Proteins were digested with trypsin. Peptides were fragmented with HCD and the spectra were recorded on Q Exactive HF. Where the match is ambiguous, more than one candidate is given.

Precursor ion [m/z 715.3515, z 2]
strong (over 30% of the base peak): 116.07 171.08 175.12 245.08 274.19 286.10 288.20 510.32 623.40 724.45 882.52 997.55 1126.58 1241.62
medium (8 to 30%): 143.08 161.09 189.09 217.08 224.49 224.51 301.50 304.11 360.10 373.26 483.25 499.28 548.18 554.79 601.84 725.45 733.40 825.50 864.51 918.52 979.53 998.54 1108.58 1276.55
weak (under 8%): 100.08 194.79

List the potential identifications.
STDEDGTTIHVVR [high]

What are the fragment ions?
* 161.09 = a2+
* 171.08 = b2-H2O+
* 175.12 = y1+
* 189.09 = b2+
* 217.08 = int(TD)
* 245.08 = int(DE)
* 274.19 = y2+
* 286.10 = b3-H2O+
* 304.11 = b3+
* 360.10 = int(DED)
* 373.26 = y3+
* 499.28 = y9++
* 510.32 = y4+
* 548.18 = b5+
* 554.79 = y10-H2O++
* 623.40 = y5+
* 724.45 = y6+
* 825.50 = y7+
* 864.51 = y8-H2O+
* 882.52 = y8+
* 979.53 = y9-H2O+
* 997.55 = y9+
* 1108.58 = y10-H2O+
* 1126.58 = y10+
* 1241.62 = y11+

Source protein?
Prolyl oligopeptidase family serine peptidase (OGH68_19880, A0ABY6I915), residues 135 to 147.

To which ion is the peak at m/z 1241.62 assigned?
The peak at m/z 1241.62 is the ion y11+, which here means the last 11 residues (DEDGTTIHVVR), charge 1+.

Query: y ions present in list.
y1, y2, y3, y4, y5, y6, y7, y8, y9, y10 and y11.